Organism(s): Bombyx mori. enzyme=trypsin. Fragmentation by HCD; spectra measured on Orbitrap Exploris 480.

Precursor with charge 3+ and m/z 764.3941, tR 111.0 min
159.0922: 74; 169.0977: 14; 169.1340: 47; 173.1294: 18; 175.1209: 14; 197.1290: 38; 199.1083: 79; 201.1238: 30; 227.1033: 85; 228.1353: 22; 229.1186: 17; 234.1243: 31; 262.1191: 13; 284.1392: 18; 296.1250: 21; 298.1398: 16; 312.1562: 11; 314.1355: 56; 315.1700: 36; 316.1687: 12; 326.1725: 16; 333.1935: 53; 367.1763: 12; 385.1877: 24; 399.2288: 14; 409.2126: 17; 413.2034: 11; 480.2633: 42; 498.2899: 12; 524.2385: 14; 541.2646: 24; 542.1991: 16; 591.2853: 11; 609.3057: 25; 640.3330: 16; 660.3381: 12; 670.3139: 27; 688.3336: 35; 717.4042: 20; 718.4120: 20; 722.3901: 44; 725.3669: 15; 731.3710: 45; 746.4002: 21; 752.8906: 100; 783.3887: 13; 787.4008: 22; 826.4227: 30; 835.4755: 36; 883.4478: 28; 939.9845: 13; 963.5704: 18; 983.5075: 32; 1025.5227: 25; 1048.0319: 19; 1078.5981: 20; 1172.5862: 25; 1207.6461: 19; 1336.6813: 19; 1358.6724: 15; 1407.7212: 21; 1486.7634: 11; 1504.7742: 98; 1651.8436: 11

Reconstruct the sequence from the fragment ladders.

The precursor ion at m/z 764.3941 carries charge 3+, so its neutral mass is 2290.160 Da.

For the y series, read from the C-terminus and start from water plus a proton (19.018):
y2 333.1935: +314.1757 = a gap that may be K + W (this step gives no order)
y3 480.2633: +147.0698 = F
y4 609.3057: +129.0424 = E
y5 722.3901: +113.0844 = L/I
y6 835.4755: +113.0854 = L/I
y7 963.5704: +128.0949 = K
y8 1078.5981: +115.0277 = D
y9 1207.6461: +129.0480 = E
y10 1336.6813: +129.0352 = E
y11 1407.7212: +71.0399 = A
y12 1504.7742: +97.0530 = P
y13 1651.8436: +147.0694 = F
Final y -> MH+: 639.32 = a gap (residues unknown)

Beginning at a proton (1.007), read the b ions from the N-terminus:
b2 197.1290: +196.1217 = a gap that may be P + V (this step gives no order)
b3 326.1725: +129.0435 = E
b4 413.2034: +87.0309 = S
b6 640.3330: +227.1296 = a gap that may be A + R, or L/I + N, or Q + V (this step gives no order)
b7 787.4008: +147.0678 = F

Sequence with mass gaps: {196.1217}ES{227.1296}FPAEEDKLLEF{314.1757}. L stands for leucine or isoleucine, which have the same mass.

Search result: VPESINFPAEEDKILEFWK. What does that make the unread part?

- VP: calculated 196.121, observed 196.1217
- IN: calculated 227.127, observed 227.1296
- WK: calculated 314.174, observed 314.1757
Peptide mass: 2290.152 Da (calculated).

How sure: near certain, 99%
Assignments:
ion	m/z
y12++	752.89
y12	1504.77
internal-PE	227.10
internal-PE-CO	199.11
immonium W	159.09
internal-PES	314.14
y2	333.19
a2	169.13
y18+++	731.37
y5	722.39
y3	480.26
b2	197.13
y6	835.48
internal-SIN	315.17
internal-PESINF	688.33
y16++	983.51
internal-NF-CO	234.12
y13++	826.42
internal-SI	201.12
y14++	883.45
y4	609.31
internal-PESIN	541.26
internal-IN	228.14
b7	787.40
y11	1407.72
internal-PES-H2O	296.13
y8	1078.60
y9	1207.65
y10	1336.68
y17++	1048.03
internal-SI-CO	173.13
y7	963.57
internal-PAE	298.14
b6	640.33
b3	326.17
internal-PA	169.10
internal-NF	262.12
y15++	939.98
y2-NH3	316.17
y10-NH3++	660.34
b4	413.20
y13	1651.84
y12-H2O	1486.76